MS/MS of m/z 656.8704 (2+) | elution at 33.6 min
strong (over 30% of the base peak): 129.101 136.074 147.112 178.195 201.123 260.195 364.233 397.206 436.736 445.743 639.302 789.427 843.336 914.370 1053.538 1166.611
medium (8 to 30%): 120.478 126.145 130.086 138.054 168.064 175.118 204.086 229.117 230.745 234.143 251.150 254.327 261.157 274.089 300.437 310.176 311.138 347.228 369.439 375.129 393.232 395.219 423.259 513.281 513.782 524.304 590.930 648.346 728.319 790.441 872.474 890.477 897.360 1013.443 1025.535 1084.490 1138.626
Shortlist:
* RVHPALDTYIK - firm, 99%
Chemical formula: C60H97N17O16 | Calculated mass: 1311.7299 Da | Backbone bonds with an ion: 5 of 10 | Protein: Testis-expressed protein 264 (TEX264, Q9Y6I9) | Organism: Homo sapiens | Observed mass: 1311.726 Da | Order not shown by the fragments: R1-H3, P4-D7
Labelled peaks:
  147.112 y_1
  260.195 y_2
  423.259 y_3
  524.304 y_4
  393.232 b_3
  789.427 b_7
  395.219 b_7^2
  890.477 b_8
  445.743 b_8^2
  1053.538 b_9
  1166.611 b_10
  129.101 y_1-H2O
  130.086 y_1-NH3
  1138.626 y_10-H2O
  872.474 b_8-H2O
  436.736 b_8-H2O^2
  648.346 prec-NH3^2
  201.123 LD-CO internal
  229.117 LD internal
  397.206 PALD internal
  136.074 imm. Y

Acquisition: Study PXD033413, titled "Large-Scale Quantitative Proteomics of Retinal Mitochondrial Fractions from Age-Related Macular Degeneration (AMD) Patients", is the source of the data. In terms of species, the sample is from Homo sapiens. Conditions of this sample: material: retinal pigment epithelium, organelle-enriched fraction; clinical group: early AMD (Minnesota Grading System stage 2). The protease used was trypsin. Measurements were performed with Orbitrap Fusion Lumos as the instrument.